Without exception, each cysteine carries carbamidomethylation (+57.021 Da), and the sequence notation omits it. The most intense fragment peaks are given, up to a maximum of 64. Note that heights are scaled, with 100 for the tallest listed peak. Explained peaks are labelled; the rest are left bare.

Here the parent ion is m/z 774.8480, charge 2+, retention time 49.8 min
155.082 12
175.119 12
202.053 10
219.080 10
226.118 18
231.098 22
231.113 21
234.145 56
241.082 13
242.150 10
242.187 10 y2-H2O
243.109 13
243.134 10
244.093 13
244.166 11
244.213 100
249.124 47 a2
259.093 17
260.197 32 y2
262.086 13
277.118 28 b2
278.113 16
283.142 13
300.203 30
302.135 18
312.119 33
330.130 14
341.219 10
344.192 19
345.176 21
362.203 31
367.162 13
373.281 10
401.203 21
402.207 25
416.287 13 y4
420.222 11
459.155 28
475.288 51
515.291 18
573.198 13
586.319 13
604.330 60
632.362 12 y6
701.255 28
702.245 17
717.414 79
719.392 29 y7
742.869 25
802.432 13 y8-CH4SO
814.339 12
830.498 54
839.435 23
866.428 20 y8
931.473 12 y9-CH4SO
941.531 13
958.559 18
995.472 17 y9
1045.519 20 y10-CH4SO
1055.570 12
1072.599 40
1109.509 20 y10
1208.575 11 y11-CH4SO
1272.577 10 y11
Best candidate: EFYNEM(+15.99)SSEGVIK
Confidence in the match: near certain, 99%
Mods: oxidation on M6; Chemical formula: C67H101N15O25S; Matched intensity: 20%; Bond coverage: 8 of 12; Protein match: Uncharacterized protein (EHI_092360, C4LUZ9); Position in protein: 114-126; Taxon: Entamoeba histolytica; Neutral mass: 1547.681 Da
Probably mixed in: EEAM(+15.99)NQIIELQSK/2 at m/z 774.88, with 234.145 y2; 259.093 b2; 330.130 b3; 362.203 y3; 475.288 y4; 604.330 y5; 717.414 y6; 830.498 y7; 958.559 y8; 1072.599 y9

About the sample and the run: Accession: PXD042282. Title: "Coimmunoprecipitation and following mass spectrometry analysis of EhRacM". Organism of origin: Entamoeba histolytica HM-1:IMSS. Experimental condition: strain: HM-1:IMSS; material: trophozoites; genotype: empty vector (pEhEx-HA mock); treatment: DSP crosslinking; medium: BIS medium; extract: anti-HA co-immunoprecipitation eluate. Protease for the digest: trypsin. Measurements were performed with Orbitrap Fusion Lumos as the instrument.